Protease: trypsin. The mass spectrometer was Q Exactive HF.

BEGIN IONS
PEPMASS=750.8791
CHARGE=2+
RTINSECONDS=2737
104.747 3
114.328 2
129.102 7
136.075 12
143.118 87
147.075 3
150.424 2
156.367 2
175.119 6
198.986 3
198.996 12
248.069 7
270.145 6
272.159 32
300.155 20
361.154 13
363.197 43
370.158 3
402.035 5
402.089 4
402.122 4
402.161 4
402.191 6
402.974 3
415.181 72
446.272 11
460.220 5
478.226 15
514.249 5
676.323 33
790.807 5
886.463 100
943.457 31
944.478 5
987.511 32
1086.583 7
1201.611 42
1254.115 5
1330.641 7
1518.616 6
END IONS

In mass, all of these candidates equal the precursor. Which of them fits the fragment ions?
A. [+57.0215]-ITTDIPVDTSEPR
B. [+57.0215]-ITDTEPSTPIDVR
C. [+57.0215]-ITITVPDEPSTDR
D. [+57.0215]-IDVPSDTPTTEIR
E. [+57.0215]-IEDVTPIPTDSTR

E, i.e. [+57.0215]-IEDVTPIPTDSTR.

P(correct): 85%
Assigned peaks: 175.12 y1 +R; 363.20 y3 +ST; 478.23 y4 +D; 676.32 y6 +PT; 886.46 y8 +PI; 987.51 y9 +T; 1086.58 y10 +V; 1201.61 y11 +D; 1330.64 y12 +E; 300.16 b2 +[+57.0215]-IE; 415.18 b3 +D; 514.25 b4 +V; 460.22 y4-H2O; 143.12 a1; 272.16 a2